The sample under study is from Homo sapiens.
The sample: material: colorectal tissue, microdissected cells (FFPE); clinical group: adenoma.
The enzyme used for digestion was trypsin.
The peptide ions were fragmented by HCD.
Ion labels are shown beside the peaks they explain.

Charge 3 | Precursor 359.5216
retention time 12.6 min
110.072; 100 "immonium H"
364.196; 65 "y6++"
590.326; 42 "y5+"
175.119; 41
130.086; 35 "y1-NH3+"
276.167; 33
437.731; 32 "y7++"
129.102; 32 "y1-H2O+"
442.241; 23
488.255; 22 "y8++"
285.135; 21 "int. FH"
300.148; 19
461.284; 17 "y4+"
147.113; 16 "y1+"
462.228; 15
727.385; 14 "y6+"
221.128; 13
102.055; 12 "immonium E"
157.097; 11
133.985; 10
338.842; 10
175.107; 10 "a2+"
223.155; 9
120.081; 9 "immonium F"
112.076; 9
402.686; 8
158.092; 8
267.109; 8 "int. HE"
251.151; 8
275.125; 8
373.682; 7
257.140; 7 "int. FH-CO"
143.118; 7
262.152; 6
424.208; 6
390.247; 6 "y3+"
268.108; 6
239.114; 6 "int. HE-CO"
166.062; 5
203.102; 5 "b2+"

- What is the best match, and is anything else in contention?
  TTFHEASRK (99%)

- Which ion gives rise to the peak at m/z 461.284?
  That's y4+ at m/z 461.284, in other words the last 4 residues (ASRK), charge 1+.